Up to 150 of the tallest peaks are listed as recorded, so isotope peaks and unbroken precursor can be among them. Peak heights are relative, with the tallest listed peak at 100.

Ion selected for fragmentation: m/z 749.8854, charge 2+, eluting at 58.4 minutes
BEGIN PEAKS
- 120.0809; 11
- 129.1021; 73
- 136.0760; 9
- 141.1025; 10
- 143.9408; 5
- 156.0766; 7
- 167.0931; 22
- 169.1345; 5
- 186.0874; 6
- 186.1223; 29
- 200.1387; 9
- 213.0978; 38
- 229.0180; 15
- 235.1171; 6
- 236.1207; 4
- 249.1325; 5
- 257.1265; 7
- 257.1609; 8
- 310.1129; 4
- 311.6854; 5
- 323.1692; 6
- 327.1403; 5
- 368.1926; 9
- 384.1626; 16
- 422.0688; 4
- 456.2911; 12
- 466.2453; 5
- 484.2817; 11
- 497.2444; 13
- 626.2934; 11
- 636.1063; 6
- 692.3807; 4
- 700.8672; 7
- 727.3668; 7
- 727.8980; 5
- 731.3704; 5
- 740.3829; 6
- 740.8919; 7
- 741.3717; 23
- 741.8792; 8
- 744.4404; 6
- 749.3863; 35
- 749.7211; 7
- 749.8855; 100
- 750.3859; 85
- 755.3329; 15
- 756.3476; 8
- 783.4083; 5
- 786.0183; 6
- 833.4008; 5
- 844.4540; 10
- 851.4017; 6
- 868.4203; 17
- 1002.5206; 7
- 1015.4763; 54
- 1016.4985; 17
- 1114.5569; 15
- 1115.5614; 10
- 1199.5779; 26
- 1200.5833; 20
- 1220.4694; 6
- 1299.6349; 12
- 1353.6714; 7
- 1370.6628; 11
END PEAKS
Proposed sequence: KAGQVFLEELGNH[Carbamidomethyl]
How sure: 75%
Measured neutral mass: 1497.756 Da
Assigned peaks: [(213.0978, "y1"), (327.1403, "y2"), (384.1626, "y3"), (497.2444, "y4"), (626.2934, "y5"), (755.3329, "y6"), (868.4203, "y7"), (1015.4763, "y8"), (1114.5569, "y9"), (1299.6349, "y11"), (1370.6628, "y12"), (200.1387, "b2"), (257.1609, "b3"), (484.2817, "b5"), (744.4404, "b7"), (1002.5206, "b9"), (310.1129, "y2-NH3"), (851.4017, "y7-NH3"), (368.1926, "b4-NH3"), (456.2911, "a5"), (740.8919, "p-H2O²⁺"), (741.3717, "p-NH3²⁺"), (749.8855, "p²⁺"), (186.0874, "int(GQ)"), (257.1265, "int(AGQ)"), (120.0809, "imm F"), (741.8792, "p-NH3²⁺ M+1"), (750.3859, "p²⁺ M+1"), (1115.5614, "y9 M+1")]

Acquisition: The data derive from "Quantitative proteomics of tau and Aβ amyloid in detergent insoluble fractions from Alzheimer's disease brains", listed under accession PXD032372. Sample from Homo sapiens. Sarkosyl-insoluble pellets from frontal cortex of Alzheimer's disease brains were analysed by quantitative proteomics to measure amyloid-beta and tau peptides and their modifications. All runs are from AD brains; there is no control group. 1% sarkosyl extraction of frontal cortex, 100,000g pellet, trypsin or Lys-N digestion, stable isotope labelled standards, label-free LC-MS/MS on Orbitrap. Sample details: material: frontal cortex; clinical group: Alzheimer's disease. Digestion protease: Lys-N. Mass spectrometer Orbitrap Eclipse, fragmentation HCD.